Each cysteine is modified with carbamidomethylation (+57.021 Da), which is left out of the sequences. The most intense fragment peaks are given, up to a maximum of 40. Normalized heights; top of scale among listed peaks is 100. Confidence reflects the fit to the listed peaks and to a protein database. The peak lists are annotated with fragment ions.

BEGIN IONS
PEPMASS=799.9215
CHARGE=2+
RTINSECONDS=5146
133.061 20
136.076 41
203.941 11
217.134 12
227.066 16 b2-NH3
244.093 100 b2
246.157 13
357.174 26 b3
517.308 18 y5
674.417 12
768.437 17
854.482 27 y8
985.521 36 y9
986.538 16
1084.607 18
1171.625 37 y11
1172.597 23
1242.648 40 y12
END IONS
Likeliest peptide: DQLASVMSHLAASIR [50%] or DQLASVMSHLAASLR [50%]

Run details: Species in the dataset: Streptococcus pneumoniae TIGR4 and Streptococcus pneumoniae D39. Recorded for this sample: strain: TIGR4; genotype: wild type; material: cell lysate; extract: size-exclusion fractions 4-5, >10 kDa, SDS-PAGE band. Proteolysis was carried out with trypsin. Instrument of acquisition: Q Exactive HF.